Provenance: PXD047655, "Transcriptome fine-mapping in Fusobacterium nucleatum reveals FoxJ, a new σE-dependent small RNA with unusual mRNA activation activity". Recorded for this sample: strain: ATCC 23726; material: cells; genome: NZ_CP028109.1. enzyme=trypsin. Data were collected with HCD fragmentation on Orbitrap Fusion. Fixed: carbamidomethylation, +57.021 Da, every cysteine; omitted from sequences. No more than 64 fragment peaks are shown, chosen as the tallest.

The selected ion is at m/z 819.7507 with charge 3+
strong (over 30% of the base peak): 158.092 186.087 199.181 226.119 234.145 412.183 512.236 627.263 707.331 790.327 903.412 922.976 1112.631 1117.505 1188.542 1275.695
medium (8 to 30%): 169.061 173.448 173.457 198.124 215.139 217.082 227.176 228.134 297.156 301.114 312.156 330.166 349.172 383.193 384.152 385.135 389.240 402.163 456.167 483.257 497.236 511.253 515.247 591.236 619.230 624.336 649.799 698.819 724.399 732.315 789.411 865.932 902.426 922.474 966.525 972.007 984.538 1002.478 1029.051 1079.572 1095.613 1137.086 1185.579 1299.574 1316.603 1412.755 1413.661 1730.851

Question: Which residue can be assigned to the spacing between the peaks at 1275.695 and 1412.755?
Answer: The residue matching the gap of 137.060 is histidine (H), residue mass 137.059.

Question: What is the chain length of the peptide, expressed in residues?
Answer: It has 21 residues.

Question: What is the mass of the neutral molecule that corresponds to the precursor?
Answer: Using (m/z − 1.00728) × 3, the mass is 2456.230 Da.

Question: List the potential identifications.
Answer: NADTLVLGCTHYPLIREDIEK (almost certain, 99%)

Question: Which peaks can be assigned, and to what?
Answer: y9 = 1112.63, b2 = 186.09, a2 = 158.09, y15²⁺ 13C = 922.98, y10 = 1275.70, y14²⁺ = 865.93, y15²⁺ = 922.47, internal DTL = 330.17, b4-H2O = 384.15, y16²⁺ = 972.01, internal DTL-H2O = 312.16, b4 = 402.16, b3 = 301.11, y9-NH3 = 1095.61, y11 = 1412.76, b2-NH3 = 169.06, b5-H2O = 497.24, internal GCTH = 456.17, b5 = 515.25, y6 = 789.41, b4-NH3 = 385.14, internal PLIRED = 724.40, y3 = 389.24, y14 = 1730.85
Probably co-isolated: IIPQADVLYDYDSK, charge 2, m/z 820.42; its peaks: b2 = 227.18, y2 = 234.15, y3 = 349.17, y4 = 512.24, y5 = 627.26, y6 = 790.33, y7 = 903.41, y8 = 1002.48, y9 = 1117.51, y10 = 1188.54, y11 = 1316.60, y12 = 1413.66